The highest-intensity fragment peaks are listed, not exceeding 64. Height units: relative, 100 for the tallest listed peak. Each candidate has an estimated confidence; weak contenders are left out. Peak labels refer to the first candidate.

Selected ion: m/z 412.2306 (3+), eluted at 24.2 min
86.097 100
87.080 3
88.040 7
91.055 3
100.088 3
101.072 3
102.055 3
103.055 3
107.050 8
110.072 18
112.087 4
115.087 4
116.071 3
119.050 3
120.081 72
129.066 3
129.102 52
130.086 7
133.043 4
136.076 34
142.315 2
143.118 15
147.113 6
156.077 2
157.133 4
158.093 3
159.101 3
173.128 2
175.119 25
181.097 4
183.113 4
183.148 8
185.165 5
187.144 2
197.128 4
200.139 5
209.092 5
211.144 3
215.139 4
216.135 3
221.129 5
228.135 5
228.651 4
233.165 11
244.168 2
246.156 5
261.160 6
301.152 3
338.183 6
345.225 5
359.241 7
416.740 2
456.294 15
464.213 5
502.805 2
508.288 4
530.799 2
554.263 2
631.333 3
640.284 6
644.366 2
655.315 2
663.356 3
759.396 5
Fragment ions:
mz,ion
86.097,imm L/I
120.081,imm F
175.119,y1
456.294,y4
233.165,a2
183.148,int(PL-CO)
359.241,y3
88.040,imm D
261.160,b2
246.156,y2
759.396,y7
112.087,imm R-NH3
228.651,y4++
158.093,y1-NH3
216.135,int(SK)
211.144,int(PL)
Candidate: LFSKDSTPLAR - 99%
Elemental formula: C55H91N15O17
Theoretical neutral mass: 1233.6717 Da
Precursor mass error: -1.4 ppm
Bond coverage: 6 of 10
Protein match: NADP-dependent oxidoreductase domain-containing protein (RRG08_018086, A0AAE0ZEC3)
Protein's organism: Elysia crispata
Observed mass: 1233.670 Da

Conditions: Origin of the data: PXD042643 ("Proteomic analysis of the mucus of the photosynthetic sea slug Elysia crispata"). organism=Elysia crispata. Sample conditions: material: mucus; time: adult. Proteolysis was carried out with trypsin. Spectra were recorded on Q Exactive using HCD fragmentation.